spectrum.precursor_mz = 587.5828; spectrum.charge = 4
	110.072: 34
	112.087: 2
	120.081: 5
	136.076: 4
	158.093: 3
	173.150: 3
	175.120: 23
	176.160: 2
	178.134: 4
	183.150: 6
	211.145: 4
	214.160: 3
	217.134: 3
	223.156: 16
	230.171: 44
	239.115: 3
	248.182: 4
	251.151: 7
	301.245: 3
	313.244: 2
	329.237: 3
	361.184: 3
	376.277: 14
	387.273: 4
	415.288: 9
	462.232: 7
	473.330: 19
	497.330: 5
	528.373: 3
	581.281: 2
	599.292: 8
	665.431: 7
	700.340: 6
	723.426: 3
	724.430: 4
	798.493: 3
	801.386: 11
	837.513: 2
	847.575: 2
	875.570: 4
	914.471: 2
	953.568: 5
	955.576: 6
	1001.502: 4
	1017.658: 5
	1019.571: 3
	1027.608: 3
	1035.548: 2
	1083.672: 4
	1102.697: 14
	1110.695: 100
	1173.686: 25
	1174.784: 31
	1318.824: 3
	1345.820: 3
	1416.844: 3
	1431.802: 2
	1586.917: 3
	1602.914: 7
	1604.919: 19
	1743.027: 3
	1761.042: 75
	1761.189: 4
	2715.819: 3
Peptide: HIGK(tmt)PLLGGPFSLTTHTGER
Estimated probability: 99%
Modified residues: a TMT 6/10/11-plex tag on K4
Formula: C103[13C]4H172N29[15N]O29
Theoretical neutral mass: 2346.3011 Da
Matched intensity: 33%
Bond coverage: 12 of 19
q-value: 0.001
Source protein: Protein SCO1 homolog, mitochondrial (SCO1, O75880)
Organism: Homo sapiens
Neutral mass: 2346.302 Da
Order not fixed by the main ion series: H1-I2, G3-K4, P5-L6, L7-G9, P10-F11, G18-E19
Fragment ions: 110.072 = immonium H | 112.087 = immonium R-NH3 | 120.081 = immonium F | 158.093 = y1-NH3 | 175.120 = y1 | 223.156 = a2 | 230.171 = intact tag | 251.151 = b2 | 361.184 = y3 | 462.232 = y4 | 528.373 = int(IGK(tmt)) | 581.281 = y5-H2O | 599.292 = y5 | 665.431 = b4 | 700.340 = y6 | 801.386 = y7 | 847.575 = a6 | 875.570 = b6 | 914.471 = y8 | 1001.502 = y9 | 1102.697 = b9

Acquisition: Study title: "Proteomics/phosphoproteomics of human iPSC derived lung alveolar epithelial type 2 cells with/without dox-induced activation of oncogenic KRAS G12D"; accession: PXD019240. Sampled organism(s): Homo sapiens. The proteins underwent trypsin digestion. For these measurements the instrument was Q Exactive HF-X. Charge deconvolution was applied to those fragments whose charge was readable.